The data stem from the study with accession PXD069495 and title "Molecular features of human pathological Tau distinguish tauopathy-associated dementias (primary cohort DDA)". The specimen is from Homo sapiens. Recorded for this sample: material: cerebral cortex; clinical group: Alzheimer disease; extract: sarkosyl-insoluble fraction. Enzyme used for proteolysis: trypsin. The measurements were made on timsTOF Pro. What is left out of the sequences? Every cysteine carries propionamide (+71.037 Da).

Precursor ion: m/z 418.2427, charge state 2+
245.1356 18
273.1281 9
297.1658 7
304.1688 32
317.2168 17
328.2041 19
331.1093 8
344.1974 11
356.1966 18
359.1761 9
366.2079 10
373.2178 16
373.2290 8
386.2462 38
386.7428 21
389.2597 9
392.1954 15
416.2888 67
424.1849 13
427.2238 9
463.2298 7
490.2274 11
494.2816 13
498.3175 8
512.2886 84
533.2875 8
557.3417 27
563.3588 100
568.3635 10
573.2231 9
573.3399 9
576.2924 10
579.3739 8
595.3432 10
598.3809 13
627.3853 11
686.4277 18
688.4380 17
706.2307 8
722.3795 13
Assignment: [+27.9949]-MIFVGIK (confidence 0.80)
Observed mass: 834.471 Da
Assigned peaks: a2 = 245.1356, b2 = 273.1281, internal FVG = 304.1688, y3 = 317.2168, y4 = 416.2888, y5 = 563.3588, b5 = 576.2924